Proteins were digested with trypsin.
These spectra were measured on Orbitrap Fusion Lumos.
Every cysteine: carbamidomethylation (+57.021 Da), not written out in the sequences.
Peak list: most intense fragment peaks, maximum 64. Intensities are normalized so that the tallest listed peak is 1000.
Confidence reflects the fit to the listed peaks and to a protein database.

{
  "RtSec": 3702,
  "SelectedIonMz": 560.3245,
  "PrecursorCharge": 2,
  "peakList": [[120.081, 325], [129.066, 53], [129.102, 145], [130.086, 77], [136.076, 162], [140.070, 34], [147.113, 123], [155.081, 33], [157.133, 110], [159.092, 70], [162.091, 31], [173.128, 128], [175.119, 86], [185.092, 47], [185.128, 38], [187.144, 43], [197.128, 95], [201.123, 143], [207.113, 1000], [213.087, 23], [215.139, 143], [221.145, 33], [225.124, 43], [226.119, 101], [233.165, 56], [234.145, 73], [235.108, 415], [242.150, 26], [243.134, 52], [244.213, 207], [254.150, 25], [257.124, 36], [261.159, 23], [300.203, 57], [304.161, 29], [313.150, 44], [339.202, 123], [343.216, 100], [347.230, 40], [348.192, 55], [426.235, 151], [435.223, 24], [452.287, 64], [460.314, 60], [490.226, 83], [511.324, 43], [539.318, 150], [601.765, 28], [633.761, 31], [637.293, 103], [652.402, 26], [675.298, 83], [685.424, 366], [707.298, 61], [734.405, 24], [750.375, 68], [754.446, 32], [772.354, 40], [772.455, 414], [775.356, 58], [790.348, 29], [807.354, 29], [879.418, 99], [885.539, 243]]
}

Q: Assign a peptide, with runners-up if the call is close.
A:
1. SFISPQLISK (prob. 99%)

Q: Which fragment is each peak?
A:
m/z 120.08: imm. F
m/z 129.10: y1-H2O+
m/z 130.09: y1-NH3+
m/z 147.11: y1+
m/z 173.13: internal IS-CO
m/z 185.09: internal SP
m/z 201.12: internal IS
m/z 207.11: a2+
m/z 226.12: internal PQ
m/z 233.17: internal FI-CO
m/z 234.15: y2+
m/z 235.11: b2+
m/z 242.15: internal QL
m/z 261.16: internal FI
m/z 313.15: internal SPQ
m/z 339.20: internal PQL
m/z 343.22: y6++
m/z 347.23: y3+
m/z 348.19: b3+
m/z 426.24: internal ISPQ
m/z 435.22: b4+
m/z 452.29: internal PQLI
m/z 460.31: y4+
m/z 539.32: internal PQLIS
m/z 685.42: y6+
m/z 754.45: y7-H2O+
m/z 772.46: y7+
m/z 885.54: y8+
Probably co-isolated: EIELFGEER (2+), giving y1+ 175.12, b2+ 243.13, y2+ 304.16, y4+ 490.23, y5+ 637.29, y6+ 750.38, y7+ 879.42